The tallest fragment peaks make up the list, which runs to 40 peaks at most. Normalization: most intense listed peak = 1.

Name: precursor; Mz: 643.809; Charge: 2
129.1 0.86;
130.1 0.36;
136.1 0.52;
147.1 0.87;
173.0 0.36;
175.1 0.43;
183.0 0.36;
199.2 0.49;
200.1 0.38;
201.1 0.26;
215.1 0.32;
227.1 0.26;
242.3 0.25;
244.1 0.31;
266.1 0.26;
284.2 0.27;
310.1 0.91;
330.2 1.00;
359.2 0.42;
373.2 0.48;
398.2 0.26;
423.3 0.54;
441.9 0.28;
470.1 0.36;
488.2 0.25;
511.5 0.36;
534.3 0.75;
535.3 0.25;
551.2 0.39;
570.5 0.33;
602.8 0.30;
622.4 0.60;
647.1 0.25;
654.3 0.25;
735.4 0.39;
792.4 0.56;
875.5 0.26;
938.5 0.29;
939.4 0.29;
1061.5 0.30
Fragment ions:
147.1 y1
310.1 y2
423.3 y3
551.2 y4
622.4 y5
735.4 y6
792.4 y7
939.4 y8
201.1 b2
129.1 y1-H2O
183.0 b2-H2O
173.0 a2
136.1 imm. Y
Rank 1: EAM[Oxidation]M[Oxidation]GLAQIYK - 0.70; alternatively EAM[Oxidation]M[Oxidation]GLAQLYK - 0.30
The I/L forms fit the peaks equally well.

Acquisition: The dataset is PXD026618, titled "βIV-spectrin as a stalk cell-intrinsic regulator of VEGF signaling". Species sampled: Mus musculus. Sample conditions: material: endothelial cells. Data acquired on Orbitrap Fusion Lumos. Fragment tolerance: 0.5 m/z.